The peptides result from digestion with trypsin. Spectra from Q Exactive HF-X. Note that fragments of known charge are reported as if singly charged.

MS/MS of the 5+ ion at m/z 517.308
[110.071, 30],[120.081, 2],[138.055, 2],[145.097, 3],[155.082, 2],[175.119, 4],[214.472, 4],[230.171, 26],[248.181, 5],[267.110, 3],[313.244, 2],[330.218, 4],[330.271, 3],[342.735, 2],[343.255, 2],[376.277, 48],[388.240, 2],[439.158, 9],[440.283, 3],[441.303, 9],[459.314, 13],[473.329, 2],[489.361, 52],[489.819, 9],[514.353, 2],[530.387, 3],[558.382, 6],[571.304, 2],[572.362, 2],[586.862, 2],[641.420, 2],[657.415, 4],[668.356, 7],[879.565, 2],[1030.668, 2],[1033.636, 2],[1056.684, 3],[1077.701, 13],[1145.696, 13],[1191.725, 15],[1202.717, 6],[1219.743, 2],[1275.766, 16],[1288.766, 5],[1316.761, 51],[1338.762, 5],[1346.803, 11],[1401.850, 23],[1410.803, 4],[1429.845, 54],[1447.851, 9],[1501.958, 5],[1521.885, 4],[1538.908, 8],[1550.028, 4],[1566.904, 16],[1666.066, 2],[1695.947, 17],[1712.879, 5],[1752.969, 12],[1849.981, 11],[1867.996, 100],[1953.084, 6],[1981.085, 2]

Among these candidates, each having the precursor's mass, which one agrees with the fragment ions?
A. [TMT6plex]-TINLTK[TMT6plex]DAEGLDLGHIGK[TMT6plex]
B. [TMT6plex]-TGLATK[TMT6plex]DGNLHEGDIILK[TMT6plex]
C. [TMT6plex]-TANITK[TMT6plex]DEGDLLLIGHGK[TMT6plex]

Select B ([TMT6plex]-TGLATK[TMT6plex]DGNLHEGDIILK[TMT6plex]).

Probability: 99%
Assignments: 376.277 = y(1) +K[TMT6plex], 489.361 = y(2) +L, 388.240 = b(2) +[TMT6plex]-TG, 572.362 = b(4) +LA, 1030.668 = b(6) +TK[TMT6plex], 1145.696 = b(7) +D, 1202.717 = b(8) +G, 1316.761 = b(9) +N, 1429.845 = b(10) +L, 1566.904 = b(11) +H, 1695.947 = b(12) +E, 1752.969 = b(13) +G, 1867.996 = b(14) +D, 1981.085 = b(15) +I, 1849.981 = b(14)-H2O, 473.329 = a(3), 1288.766 = a(9), 1401.850 = a(10), 1538.908 = a(11), 1953.084 = a(15), 267.110 = internal HE, 439.158 = internal HEGD, 441.303 = internal TK[TMT6plex]-H2O, 459.314 = internal TK[TMT6plex], 110.071 = Imm-H, 230.171 = tag ion